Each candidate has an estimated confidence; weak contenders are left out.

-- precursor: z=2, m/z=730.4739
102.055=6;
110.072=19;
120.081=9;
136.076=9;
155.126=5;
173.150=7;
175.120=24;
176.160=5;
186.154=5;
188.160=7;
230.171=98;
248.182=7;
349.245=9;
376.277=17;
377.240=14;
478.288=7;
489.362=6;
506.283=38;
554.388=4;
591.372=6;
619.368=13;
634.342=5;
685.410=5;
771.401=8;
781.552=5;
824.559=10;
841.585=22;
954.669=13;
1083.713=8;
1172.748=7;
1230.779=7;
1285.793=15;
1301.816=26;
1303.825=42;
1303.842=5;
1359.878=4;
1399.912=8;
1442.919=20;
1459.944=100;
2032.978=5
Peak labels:
ion	m/z
y1	175.120
y5	841.585
y6	954.669
y7	1083.713
b1	377.240
b2	506.283
b3	619.368
b6	1172.748
y5-NH3	824.559
a1	349.245
a2	478.288
a3	591.372
parent	1459.944
internal PVK(tmt)	554.388
imm. E	102.055
imm. F	120.081
tag ion	230.171
Likeliest peptide: (tmt)-FEIPVK(tmt)IR
Chance of being right: 0.75
Could also be: (tmt)-FEIPIK(tmt)VR (0.20)
Measured neutral mass: 1458.933 Da

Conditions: Sample species: Homo sapiens. Experimental condition: strain: iPSC line with NKX2-1 GFP and SFTPC tdTomato reporters; material: iPSC-derived alveolar epithelial type 2 cells; genotype: doxycycline-inducible KRAS G12D in AAVS1; extract: whole proteome; tmt mix: doxycycline vs vehicle. Proteins were proteolysed with trypsin. Instrument for these spectra: Q Exactive HF-X. These are deconvoluted peaks, so an ion of higher charge, the precursor included, can appear at its 1+ m/z.